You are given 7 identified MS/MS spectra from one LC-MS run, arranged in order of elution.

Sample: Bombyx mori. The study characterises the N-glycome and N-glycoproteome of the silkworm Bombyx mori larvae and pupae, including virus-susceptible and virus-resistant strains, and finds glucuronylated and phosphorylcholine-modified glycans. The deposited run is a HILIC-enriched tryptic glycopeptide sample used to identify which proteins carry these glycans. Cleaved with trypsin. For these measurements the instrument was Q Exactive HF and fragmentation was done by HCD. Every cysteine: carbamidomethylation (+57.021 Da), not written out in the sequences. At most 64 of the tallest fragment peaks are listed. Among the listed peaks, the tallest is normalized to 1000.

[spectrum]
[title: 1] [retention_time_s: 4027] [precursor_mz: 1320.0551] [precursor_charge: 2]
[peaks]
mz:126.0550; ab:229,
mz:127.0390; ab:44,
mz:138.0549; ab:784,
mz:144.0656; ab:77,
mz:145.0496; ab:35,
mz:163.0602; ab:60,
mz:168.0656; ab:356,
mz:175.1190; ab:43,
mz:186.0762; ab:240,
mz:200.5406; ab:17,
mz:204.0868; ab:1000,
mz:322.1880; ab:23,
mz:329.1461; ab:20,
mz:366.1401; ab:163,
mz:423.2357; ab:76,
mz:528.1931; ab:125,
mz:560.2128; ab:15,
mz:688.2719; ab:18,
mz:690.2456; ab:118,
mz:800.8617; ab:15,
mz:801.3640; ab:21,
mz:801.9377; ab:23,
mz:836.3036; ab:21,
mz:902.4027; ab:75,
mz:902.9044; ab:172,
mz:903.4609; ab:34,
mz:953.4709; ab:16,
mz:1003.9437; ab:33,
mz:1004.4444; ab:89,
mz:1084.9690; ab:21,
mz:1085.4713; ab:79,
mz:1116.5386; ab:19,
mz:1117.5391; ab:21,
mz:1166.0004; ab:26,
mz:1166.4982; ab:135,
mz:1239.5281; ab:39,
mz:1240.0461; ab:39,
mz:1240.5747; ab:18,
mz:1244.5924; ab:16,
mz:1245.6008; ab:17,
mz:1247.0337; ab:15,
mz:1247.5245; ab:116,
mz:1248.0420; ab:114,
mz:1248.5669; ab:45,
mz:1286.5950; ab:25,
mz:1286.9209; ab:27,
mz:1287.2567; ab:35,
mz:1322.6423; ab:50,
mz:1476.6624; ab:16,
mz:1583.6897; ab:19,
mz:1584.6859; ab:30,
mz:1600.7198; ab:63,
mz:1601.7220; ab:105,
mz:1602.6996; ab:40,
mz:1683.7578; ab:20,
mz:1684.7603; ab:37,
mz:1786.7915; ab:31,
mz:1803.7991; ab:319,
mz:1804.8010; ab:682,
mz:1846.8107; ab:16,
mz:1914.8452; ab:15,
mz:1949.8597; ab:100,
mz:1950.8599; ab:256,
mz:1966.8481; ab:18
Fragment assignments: 175.1190 [y1 +R]; 322.1880 [y2 +F]; 423.2357 [y3 +T]; 329.1461 [b3 +AEQ]; 560.2128 [b5 +CA]; 688.2719 [b6 +Q]; 138.0549 [ox HexNAc fragment]; 144.0656 [ox HexNAc fragment]; 168.0656 [ox HexNAc-2H2O]; 186.0762 [ox HexNAc-H2O]; 204.0868 [ox HexNAc]; 366.1401 [ox HexHexNAc]; 528.1931 [ox Hex2HexNAc]; 800.8617 [Y0++]; 902.4027 [Y1++]; 1003.9437 [Y2++]; 1084.9690 [Y3++]; 1166.0004 [Y4++]; 1600.7198 [Y0]; 1803.7991 [Y1]; 1949.8597 [Y1+Fuc]; 801.3640 [Y0++ isotope]; 1601.7220 [Y0 isotope]; 1804.8010 [Y1 isotope]
Plausible peptides:
- AEQCAQYNN(+1038.38)VTFR (90%)
Theoretical neutral mass: 2638.0851 Da; Error: +4.0 ppm; Explained intensity: 67%; Backbone bonds with an ion: 6 of 12

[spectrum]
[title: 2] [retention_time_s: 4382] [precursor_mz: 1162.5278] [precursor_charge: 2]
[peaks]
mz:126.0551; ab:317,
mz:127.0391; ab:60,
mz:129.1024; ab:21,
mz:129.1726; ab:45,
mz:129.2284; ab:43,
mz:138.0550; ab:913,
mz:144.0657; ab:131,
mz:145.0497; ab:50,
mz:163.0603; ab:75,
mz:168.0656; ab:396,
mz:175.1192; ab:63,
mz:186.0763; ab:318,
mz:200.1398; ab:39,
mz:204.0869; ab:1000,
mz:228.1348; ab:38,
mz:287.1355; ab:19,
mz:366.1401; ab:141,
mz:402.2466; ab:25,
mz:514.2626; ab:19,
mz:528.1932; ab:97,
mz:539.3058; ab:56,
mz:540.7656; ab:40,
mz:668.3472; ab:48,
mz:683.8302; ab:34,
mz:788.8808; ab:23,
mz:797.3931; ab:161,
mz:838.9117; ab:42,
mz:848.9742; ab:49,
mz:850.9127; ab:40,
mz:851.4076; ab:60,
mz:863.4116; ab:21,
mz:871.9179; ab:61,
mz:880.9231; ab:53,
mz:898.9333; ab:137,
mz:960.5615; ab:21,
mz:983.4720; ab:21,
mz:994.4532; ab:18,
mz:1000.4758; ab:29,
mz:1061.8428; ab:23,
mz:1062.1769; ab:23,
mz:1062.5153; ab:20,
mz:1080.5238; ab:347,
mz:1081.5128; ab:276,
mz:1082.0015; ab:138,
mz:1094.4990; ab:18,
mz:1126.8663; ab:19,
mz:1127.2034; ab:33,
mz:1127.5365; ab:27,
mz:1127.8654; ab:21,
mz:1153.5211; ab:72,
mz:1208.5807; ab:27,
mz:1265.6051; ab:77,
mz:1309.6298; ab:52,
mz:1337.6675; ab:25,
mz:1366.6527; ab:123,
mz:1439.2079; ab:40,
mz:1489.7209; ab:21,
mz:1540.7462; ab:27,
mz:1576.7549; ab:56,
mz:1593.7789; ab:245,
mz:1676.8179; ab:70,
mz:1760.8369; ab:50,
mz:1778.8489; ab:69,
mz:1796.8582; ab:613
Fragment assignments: 175.1192 [y1 +R]; 402.2466 [y3 +QV]; 539.3058 [y4 +H]; 668.3472 [y5 +E]; 983.4720 [y7 +WE]; 1080.5238 [y8 +P]; 540.7656 [y8++]; 1208.5807 [y9 +Q]; 1265.6051 [y10 +G]; 1366.6527 [y11 +T]; 683.8302 [y11++]; 228.1348 [b2 +NI]; 514.2626 [b5 +TGQ]; 797.3931 [b7 +PW]; 1062.5153 [y8-H2O]; 200.1398 [a2]; 138.0550 [ox HexNAc fragment]; 144.0657 [ox HexNAc fragment]; 168.0656 [ox HexNAc-2H2O]; 186.0763 [ox HexNAc-H2O]; 204.0869 [ox HexNAc]; 366.1401 [ox HexHexNAc]; 528.1932 [ox Hex2HexNAc]; 898.9333 [Y1++]; 1000.4758 [Y2++]; 1593.7789 [Y0]; 1796.8582 [Y1]; 287.1355 [int. TGQ]
Plausible peptides:
- N(+730.26)ITGQPWEEHQVR (90%)
Theoretical neutral mass: 2323.0339 Da; Error: +3.1 ppm; Explained intensity: 72%; Backbone bonds with an ion: 10 of 12

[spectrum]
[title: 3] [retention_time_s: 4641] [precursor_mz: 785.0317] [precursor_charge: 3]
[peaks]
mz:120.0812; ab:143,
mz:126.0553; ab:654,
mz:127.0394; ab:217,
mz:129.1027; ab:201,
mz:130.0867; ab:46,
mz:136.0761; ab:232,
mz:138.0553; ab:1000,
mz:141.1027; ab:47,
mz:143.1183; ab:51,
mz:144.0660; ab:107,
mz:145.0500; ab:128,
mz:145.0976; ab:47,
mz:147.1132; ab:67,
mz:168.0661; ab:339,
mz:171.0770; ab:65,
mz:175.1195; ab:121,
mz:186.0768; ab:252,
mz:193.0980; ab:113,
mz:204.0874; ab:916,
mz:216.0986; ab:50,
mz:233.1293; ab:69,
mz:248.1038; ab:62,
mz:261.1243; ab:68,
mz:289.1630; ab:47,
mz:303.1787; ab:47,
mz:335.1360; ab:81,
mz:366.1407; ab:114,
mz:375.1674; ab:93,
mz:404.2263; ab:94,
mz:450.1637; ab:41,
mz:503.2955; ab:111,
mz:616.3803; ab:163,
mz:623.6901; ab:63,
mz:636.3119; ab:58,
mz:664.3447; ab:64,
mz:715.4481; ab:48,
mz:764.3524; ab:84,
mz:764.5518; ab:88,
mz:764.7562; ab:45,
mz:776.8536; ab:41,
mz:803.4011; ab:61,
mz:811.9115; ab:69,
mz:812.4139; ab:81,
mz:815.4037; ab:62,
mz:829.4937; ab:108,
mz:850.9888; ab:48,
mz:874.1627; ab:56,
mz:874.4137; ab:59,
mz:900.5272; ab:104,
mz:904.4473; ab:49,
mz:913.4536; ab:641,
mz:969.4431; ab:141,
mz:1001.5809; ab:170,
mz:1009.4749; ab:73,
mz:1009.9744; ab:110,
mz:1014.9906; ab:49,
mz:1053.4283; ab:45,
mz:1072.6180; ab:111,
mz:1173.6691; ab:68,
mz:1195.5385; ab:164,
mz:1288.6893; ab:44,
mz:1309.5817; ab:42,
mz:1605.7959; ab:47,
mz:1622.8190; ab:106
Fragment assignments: 175.1195 [y1 +R]; 303.1787 [y3 +GA]; 404.2263 [y4 +T]; 503.2955 [y5 +V]; 616.3803 [y6 +I]; 715.4481 [y7 +V]; 829.4937 [y8 +N]; 900.5272 [y9 +A]; 1001.5809 [y10 +T]; 1072.6180 [y11 +A]; 1173.6691 [y12 +T]; 1288.6893 [y13 +D]; 335.1360 [b3 +YGN]; 450.1637 [b4 +D]; 193.0980 [a2]; 138.0553 [ox HexNAc fragment]; 144.0660 [ox HexNAc fragment]; 168.0661 [ox HexNAc-2H2O]; 186.0768 [ox HexNAc-H2O]; 204.0874 [ox HexNAc]; 366.1407 [ox HexHexNAc]; 811.9115 [Y0++]; 913.4536 [Y1++]; 1014.9906 [Y2++]; 1622.8190 [Y0]; 136.0761 [imm(Y)]; 812.4139 [Y0++ isotope]
Plausible peptides:
- YGN(+730.26)DTATANVIVTGAR (90%)
Theoretical neutral mass: 2352.0704 Da; Error: +1.2 ppm; Explained intensity: 61%; Backbone bonds with an ion: 12 of 15; Source protein: Hemolin (A0A8R2R6D9); Residues: 3166-3181

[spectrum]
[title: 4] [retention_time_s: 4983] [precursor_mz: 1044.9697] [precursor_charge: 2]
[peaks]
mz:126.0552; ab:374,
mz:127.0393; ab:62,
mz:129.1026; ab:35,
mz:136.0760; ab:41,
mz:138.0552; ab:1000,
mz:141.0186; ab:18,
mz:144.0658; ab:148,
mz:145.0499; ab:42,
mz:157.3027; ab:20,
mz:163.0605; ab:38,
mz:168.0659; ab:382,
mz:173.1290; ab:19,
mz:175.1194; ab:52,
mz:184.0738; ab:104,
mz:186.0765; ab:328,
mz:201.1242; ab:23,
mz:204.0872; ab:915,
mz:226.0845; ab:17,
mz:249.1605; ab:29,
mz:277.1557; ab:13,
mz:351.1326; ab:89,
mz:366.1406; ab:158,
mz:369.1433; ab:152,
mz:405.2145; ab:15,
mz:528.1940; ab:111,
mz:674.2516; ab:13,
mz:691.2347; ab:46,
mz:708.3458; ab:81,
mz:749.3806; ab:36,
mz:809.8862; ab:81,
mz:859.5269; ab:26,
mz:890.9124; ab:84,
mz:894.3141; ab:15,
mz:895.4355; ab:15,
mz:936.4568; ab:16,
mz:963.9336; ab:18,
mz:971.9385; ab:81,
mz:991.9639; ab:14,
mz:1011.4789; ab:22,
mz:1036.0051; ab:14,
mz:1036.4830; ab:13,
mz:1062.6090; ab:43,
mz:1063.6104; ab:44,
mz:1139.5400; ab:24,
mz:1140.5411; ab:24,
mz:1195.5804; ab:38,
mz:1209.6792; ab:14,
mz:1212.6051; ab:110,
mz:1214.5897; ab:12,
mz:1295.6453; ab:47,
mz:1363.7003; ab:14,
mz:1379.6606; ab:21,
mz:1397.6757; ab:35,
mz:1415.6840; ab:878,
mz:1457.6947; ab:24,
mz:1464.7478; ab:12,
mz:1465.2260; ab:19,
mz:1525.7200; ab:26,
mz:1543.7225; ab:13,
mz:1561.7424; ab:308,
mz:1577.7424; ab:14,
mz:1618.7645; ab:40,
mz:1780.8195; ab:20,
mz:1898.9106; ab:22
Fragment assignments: 175.1194 [y1 +R]; 936.4568 [y8]; 277.1557 [b2 +YL]; 405.2145 [b3 +Q]; 249.1605 [a2]; 138.0552 [ox HexNAc fragment]; 144.0658 [ox HexNAc fragment]; 168.0659 [ox HexNAc-2H2O]; 186.0765 [ox HexNAc-H2O]; 204.0872 [ox HexNAc]; 366.1406 [ox HexHexNAc]; 528.1940 [ox Hex2HexNAc]; 708.3458 [Y1++]; 809.8862 [Y2++]; 890.9124 [Y3++]; 971.9385 [Y4++]; 1212.6051 [Y0]; 1415.6840 [Y1]; 1561.7424 [Y1+Fuc]; 1618.7645 [Y2]; 1780.8195 [Y3]; 173.1290 [int. TV-CO]; 201.1242 [int. TV]; 136.0760 [imm(Y)]
Plausible peptides:
- YLQFDN(+876.32)GTVR (90%)
Theoretical neutral mass: 2087.9158 Da; Error: +4.3 ppm; Explained intensity: 75%; Backbone bonds with an ion: 3 of 9

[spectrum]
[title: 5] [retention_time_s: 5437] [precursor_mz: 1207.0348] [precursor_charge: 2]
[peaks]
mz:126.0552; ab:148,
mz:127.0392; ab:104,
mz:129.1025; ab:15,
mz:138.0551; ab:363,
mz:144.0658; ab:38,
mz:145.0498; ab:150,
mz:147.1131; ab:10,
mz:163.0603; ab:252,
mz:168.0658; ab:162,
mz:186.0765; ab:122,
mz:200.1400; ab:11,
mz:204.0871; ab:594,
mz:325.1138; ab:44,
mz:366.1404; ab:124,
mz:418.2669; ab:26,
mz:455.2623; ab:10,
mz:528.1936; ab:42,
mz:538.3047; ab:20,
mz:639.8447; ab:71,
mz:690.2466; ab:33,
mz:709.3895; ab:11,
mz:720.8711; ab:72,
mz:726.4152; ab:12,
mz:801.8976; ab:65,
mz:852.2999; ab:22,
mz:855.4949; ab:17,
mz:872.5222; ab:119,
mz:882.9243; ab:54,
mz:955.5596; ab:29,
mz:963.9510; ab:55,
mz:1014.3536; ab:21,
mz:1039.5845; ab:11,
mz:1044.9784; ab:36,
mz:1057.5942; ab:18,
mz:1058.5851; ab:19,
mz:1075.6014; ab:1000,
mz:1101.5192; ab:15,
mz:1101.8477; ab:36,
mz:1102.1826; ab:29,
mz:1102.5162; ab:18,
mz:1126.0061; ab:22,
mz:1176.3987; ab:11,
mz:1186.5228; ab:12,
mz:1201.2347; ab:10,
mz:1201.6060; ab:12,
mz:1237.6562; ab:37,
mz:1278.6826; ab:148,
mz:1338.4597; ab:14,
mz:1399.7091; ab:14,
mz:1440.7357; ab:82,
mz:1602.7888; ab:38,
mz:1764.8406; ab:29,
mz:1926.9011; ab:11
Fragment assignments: 147.1131 [y1 +K]; 418.2669 [y4 +TGL]; 455.2623 [b4]; 726.4152 [b7 +TGL]; 129.1025 [y1-H2O]; 538.3047 [b5-H2O]; 709.3895 [b7-NH3]; 200.1400 [a2]; 138.0551 [ox HexNAc fragment]; 144.0658 [ox HexNAc fragment]; 168.0658 [ox HexNAc-2H2O]; 186.0765 [ox HexNAc-H2O]; 204.0871 [ox HexNAc]; 366.1404 [ox HexHexNAc]; 528.1936 [ox Hex2HexNAc]; 639.8447 [Y2++]; 720.8711 [Y3++]; 801.8976 [Y4++]; 872.5222 [Y0]; 882.9243 [Y5++]; 1075.6014 [Y1]; 1278.6826 [Y2]; 1440.7357 [Y3]; 1602.7888 [Y4]; 1764.8406 [Y5]
Plausible peptides:
- NLN(+1540.53)ITGLK (90%)
Theoretical neutral mass: 2412.0412 Da; Error: +5.7 ppm; Explained intensity: 73%; Backbone bonds with an ion: 2 of 7

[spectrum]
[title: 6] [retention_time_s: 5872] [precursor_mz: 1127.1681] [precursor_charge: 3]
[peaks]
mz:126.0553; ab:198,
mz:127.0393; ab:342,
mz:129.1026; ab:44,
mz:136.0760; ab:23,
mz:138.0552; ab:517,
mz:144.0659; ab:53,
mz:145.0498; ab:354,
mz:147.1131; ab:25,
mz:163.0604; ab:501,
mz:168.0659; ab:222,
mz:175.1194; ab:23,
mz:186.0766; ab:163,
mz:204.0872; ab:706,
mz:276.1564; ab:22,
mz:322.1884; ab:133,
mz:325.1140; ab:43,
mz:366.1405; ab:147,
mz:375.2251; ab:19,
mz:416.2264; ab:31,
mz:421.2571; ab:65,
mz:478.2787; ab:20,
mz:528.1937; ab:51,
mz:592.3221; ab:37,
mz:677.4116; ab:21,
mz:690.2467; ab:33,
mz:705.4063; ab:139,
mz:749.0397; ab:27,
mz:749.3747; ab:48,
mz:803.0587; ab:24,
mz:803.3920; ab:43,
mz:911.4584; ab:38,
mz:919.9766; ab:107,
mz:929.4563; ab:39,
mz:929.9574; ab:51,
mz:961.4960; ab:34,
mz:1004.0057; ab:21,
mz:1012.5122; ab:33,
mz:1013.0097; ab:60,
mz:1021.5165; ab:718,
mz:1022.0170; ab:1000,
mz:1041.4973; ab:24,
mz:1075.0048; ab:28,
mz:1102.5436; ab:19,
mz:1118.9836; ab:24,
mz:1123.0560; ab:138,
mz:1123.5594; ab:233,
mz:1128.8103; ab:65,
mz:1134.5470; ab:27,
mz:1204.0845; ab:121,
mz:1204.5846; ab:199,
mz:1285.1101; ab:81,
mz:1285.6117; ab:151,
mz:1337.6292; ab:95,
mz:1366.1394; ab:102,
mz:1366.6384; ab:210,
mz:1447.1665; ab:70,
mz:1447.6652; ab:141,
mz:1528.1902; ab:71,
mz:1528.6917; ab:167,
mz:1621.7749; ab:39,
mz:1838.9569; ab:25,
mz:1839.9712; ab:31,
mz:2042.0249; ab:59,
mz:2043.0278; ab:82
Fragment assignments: 147.1131 [y1 +K]; 276.1564 [y2 +E]; 375.2251 [y3 +V]; 1134.5470 [y10]; 322.1884 [b3 +AIH]; 421.2571 [b4 +V]; 478.2787 [b5 +G]; 592.3221 [b6 +N]; 705.4063 [b7 +L]; 129.1026 [y1-H2O]; 677.4116 [a7]; 138.0552 [ox HexNAc fragment]; 144.0659 [ox HexNAc fragment]; 168.0659 [ox HexNAc-2H2O]; 186.0766 [ox HexNAc-H2O]; 204.0872 [ox HexNAc]; 366.1405 [ox HexHexNAc]; 528.1937 [ox Hex2HexNAc]; 749.0397 [Y2+++]; 803.0587 [Y3+++]; 919.9766 [Y0++]; 1021.5165 [Y1++]; 1123.0560 [Y2++]; 1204.0845 [Y3++]; 1285.1101 [Y4++]; 1366.1394 [Y5++]; 1838.9569 [Y0]; 2042.0249 [Y1]; 749.3747 [Y2+++ isotope]; 803.3920 [Y3+++ isotope]; 1022.0170 [Y1++ isotope]; 1123.5594 [Y2++ isotope]; 1204.5846 [Y3++ isotope]; 1285.6117 [Y4++ isotope]; 1366.6384 [Y5++ isotope]; 1839.9712 [Y0 isotope]; 2043.0278 [Y1 isotope]
Plausible peptides:
- AIHVGNLPFNN(+1540.53)GTEVEK (90%)
Theoretical neutral mass: 3378.4608 Da; Error: +6.4 ppm; Explained intensity: 69%; Backbone bonds with an ion: 8 of 16; Source protein: Carboxypeptidase (101740973, A0A8R1WLE0); Residues: 335-351

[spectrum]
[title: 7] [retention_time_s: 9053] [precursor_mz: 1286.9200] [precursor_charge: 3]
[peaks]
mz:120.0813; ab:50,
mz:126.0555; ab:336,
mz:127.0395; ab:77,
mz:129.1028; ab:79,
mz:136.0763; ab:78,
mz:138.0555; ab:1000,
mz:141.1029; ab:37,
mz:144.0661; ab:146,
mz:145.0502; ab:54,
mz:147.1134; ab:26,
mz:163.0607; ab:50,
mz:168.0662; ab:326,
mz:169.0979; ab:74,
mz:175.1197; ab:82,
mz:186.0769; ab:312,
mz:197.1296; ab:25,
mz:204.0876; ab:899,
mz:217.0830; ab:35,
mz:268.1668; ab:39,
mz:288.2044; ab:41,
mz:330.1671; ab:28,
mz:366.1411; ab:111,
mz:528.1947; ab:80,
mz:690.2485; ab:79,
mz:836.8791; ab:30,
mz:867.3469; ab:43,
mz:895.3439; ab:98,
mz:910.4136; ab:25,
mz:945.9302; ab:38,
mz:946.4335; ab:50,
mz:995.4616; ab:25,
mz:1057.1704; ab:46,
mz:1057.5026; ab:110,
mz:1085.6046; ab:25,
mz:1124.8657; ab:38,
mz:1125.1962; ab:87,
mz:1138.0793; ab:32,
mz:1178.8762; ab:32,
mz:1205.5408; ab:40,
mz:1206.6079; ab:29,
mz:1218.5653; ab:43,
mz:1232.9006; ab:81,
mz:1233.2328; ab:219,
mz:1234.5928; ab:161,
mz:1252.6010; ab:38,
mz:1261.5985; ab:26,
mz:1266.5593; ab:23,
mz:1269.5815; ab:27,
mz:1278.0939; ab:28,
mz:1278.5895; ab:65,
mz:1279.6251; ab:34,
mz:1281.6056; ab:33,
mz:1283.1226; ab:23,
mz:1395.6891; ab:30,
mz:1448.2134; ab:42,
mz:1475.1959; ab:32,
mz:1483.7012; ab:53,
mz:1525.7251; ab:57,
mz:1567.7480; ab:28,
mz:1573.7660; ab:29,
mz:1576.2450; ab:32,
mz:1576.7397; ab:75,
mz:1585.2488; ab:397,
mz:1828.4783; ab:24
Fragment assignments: 175.1197 [y1 +R]; 895.3439 [b7]; 1218.5653 [b10 +PLI]; 836.8791 [b14++]; 910.4136 [b15++ +F]; 945.9302 [b16++ +A]; 995.4616 [b17++ +V]; 867.3469 [a7]; 138.0555 [ox HexNAc fragment]; 144.0661 [ox HexNAc fragment]; 168.0662 [ox HexNAc-2H2O]; 186.0769 [ox HexNAc-H2O]; 204.0876 [ox HexNAc]; 366.1411 [ox HexHexNAc]; 528.1947 [ox Hex2HexNAc]; 1057.1704 [Y1+++]; 1124.8657 [Y2+++]; 1178.8762 [Y3+++]; 1232.9006 [Y4+++]; 1483.7012 [Y0++]; 1585.2488 [Y1++]; 217.0830 [int. DT]; 120.0813 [imm(F)]; 136.0763 [imm(Y)]; 946.4335 [b16++ isotope]; 1057.5026 [Y1+++ isotope]; 1125.1962 [Y2+++ isotope]; 1233.2328 [Y4+++ isotope]
Plausible peptides:
- CDTAYFHPLISTHEFAVSTCLLNNR, glycosylated (about 892 Da of glycan, composition uncertain) (90%)